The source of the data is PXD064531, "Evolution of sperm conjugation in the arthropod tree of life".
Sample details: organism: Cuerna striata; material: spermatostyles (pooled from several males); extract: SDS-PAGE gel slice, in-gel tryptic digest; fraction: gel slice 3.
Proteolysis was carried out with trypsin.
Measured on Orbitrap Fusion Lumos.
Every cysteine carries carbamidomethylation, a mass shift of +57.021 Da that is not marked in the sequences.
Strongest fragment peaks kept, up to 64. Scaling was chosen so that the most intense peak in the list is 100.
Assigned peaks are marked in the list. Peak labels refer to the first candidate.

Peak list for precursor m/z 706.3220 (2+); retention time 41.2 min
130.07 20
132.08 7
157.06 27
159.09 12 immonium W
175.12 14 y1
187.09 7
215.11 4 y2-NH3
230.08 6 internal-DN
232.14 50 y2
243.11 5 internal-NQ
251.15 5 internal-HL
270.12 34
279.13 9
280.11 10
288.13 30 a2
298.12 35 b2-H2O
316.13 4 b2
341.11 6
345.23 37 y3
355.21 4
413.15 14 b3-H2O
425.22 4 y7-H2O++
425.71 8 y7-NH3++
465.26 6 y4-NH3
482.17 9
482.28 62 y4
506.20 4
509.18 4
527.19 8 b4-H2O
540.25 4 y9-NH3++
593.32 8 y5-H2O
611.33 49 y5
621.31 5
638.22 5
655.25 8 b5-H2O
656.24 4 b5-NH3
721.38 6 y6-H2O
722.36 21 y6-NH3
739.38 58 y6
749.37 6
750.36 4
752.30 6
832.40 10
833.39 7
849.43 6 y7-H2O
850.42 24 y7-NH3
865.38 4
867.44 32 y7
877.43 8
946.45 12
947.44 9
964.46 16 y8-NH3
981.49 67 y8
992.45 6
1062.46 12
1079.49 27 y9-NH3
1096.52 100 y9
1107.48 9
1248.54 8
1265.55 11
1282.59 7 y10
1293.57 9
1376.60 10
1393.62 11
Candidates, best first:
#1 EWDNQQEHLGR [almost certain]
Mods: none
Formula: C59H86N20O21
Monoisotopic mass: 1410.6276 Da
Error: +1.3 ppm
Matched intensity: 71%